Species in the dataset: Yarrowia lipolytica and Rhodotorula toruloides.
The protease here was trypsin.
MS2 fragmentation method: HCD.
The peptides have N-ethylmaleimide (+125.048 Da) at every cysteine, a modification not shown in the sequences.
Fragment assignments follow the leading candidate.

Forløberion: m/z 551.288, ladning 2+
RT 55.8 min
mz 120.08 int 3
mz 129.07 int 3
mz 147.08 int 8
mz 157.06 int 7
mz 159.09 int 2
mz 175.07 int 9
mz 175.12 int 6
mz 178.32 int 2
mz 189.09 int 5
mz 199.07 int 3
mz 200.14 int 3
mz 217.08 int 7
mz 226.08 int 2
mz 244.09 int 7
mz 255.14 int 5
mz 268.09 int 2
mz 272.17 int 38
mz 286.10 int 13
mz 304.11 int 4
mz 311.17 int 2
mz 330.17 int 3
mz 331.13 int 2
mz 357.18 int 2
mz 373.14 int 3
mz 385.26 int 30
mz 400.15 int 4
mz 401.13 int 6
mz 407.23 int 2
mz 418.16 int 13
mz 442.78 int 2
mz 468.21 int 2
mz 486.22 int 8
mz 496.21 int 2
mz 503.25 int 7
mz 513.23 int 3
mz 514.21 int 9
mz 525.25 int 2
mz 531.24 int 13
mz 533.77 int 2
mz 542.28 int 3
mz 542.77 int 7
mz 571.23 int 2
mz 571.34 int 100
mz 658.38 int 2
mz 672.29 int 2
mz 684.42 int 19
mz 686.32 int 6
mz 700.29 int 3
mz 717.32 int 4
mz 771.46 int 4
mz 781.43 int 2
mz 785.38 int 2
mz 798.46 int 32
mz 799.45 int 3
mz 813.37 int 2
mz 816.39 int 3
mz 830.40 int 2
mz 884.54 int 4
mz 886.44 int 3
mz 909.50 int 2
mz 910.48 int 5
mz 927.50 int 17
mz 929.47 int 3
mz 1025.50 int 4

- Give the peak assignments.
  147.08 a2
157.06 b2-18
159.09 immonium W
175.07 b2
175.12 y1
189.09 SE-28 internal
199.07 SE-18 internal
217.08 SE internal
226.08 EN-18 internal
244.09 EN internal
255.14 y2-17
272.17 y2
286.10 b3-18
304.11 b3
331.13 SEN internal
357.18 ENI internal
385.26 y3
400.15 b4-18
401.13 b4-17
418.16 b4
503.25 a5
513.23 b5-18
514.21 b5-17
531.24 b5
542.28 parent-18^2+
542.77 parent-17^2+
571.34 y4
684.42 y5
700.29 b6-17
717.32 b6
781.43 y6-17
798.46 y6
813.37 b7-17
830.40 b7
909.50 y7-18
910.48 y7-17
927.50 y7

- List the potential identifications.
  SSENIWLPR (prob. 0.99)

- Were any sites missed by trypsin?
  Missed cleavages: none.

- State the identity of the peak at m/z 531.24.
  The ion observed at m/z 531.24 is b5. It represents the first 5 residues (SSENI), charge 1+.

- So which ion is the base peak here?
  The peak at m/z 571.34 belongs to y4, i.e. the last 4 residues (WLPR), charge 1+.

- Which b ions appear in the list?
  b2, b3, b4, b5, b6 and b7.